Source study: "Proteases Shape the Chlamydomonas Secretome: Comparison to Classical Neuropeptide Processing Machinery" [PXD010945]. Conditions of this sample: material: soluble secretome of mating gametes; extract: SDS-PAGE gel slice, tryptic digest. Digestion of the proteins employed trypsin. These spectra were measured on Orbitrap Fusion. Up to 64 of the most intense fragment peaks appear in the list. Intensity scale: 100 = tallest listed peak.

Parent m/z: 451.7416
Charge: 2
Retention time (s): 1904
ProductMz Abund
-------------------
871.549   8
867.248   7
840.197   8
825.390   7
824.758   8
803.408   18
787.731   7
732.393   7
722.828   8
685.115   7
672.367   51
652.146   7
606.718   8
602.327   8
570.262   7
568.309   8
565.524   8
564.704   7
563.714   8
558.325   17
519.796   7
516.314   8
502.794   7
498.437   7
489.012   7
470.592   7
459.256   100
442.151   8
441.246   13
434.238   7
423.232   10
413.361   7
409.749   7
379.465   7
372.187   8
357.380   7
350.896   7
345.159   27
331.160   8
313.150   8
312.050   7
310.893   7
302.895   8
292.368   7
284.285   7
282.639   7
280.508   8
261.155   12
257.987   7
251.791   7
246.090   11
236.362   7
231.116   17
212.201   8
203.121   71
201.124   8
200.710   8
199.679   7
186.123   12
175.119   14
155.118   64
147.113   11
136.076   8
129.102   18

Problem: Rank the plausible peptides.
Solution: VMNVPTNK
Estimated confidence: 0.99
Other possibilities: none

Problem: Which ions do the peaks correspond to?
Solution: 147.11 = y1 | 261.16 = y2 | 459.26 = y4 | 558.33 = y5 | 672.37 = y6 | 803.41 = y7 | 231.12 = b2 | 345.16 = b3 | 129.10 = y1-H2O | 441.25 = y4-H2O | 203.12 = a2 | 246.09 = internal MN | 313.15 = internal PTN